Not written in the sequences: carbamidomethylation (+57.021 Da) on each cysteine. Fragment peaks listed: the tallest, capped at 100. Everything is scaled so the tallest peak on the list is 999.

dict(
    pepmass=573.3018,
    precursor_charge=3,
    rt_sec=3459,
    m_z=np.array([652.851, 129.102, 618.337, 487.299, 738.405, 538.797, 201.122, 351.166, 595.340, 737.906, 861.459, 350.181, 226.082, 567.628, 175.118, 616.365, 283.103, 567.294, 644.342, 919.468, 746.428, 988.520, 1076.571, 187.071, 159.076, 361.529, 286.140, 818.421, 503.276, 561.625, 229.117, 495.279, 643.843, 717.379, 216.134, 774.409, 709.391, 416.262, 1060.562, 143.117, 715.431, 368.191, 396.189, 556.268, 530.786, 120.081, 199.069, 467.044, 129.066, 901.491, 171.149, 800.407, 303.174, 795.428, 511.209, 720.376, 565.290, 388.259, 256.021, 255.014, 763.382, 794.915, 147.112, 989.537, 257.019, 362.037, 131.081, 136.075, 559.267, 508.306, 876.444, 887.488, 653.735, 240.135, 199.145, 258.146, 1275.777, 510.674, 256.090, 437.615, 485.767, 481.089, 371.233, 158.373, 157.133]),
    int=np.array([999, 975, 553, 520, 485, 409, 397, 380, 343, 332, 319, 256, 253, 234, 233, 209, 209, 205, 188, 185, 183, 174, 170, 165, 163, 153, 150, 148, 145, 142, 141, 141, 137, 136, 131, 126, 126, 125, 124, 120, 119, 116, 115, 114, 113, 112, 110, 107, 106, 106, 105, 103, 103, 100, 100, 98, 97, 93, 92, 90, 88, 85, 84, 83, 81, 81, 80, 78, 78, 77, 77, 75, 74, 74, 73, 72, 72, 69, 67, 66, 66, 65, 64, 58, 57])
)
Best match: ENGIDLSKDKMALQR, 0.99
Modified residues: none | Formula: C71H124N22O25S | Precursor mass error: +0.4 ppm | Matched intensity: 52% | Bond coverage: 14 of 14 | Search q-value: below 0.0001 | Protein match: Chaperone protein DnaK (dnaK, A0ABN3ZBE7) | Residues: 217-231 | Organism: Bacillus atrophaeus | Neutral mass: 1716.884 Da | Order not fixed by the main ion series: none
Peaks accounted for: 175.118 -> y1+, 303.174 -> y2+, 416.262 -> y3+, 487.299 -> y4+, 618.337 -> y5+, 746.428 -> y6+, 861.459 -> y7+, 989.537 -> y8+, 495.279 -> y8++, 1076.571 -> y9+, 538.797 -> y9++, 595.340 -> y10++, 652.851 -> y11++, 709.391 -> y12++, 737.906 -> y13++, 794.915 -> y14++, 643.843 -> y11-H2O++, 644.342 -> y11-NH3++, 226.082 -> b2-H2O+, 283.103 -> b3-H2O+, 396.189 -> b4-H2O+, 511.209 -> b5-H2O+, 763.382 -> b14-H2O++, 567.294 -> prec-H2O+++, 567.628 -> prec-NH3+++, 201.122 -> internal LS, 216.134 -> internal SK, 229.117 -> internal ID, 286.140 -> internal GID, 738.405 -> y13++ 13C

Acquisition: The sample is from Bacillus atrophaeus ATCC 9372. The sample: strain: ATCC 9372; material: spores; extract: SDS-PAGE single band, trypsin digest. For digestion, trypsin was used. Instrument | Q Exactive HF.